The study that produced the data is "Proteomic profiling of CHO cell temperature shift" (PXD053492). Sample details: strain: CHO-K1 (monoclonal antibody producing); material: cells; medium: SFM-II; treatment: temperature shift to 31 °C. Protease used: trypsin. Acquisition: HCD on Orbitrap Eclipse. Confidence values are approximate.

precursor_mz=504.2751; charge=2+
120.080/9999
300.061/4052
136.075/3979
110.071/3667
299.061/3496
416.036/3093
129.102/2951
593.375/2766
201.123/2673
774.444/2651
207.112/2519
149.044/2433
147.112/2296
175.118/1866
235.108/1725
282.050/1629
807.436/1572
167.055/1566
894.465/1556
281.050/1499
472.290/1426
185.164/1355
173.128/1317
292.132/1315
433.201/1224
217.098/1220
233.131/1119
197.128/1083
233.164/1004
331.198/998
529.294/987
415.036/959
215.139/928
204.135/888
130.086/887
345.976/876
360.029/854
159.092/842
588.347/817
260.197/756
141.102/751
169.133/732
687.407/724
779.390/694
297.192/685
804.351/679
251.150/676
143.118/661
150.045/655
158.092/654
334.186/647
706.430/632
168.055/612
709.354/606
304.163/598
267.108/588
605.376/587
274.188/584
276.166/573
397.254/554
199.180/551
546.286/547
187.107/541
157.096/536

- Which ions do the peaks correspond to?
  y1 +R 175.118, y5 605.376, y7 +SD 807.436, y8 +S 894.465, b2 +LS 201.123, y1-NH3 158.092, y5-NH3 588.347, a2 173.128, imm. F 120.080

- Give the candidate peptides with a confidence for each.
  LSSDALVFR - 0.98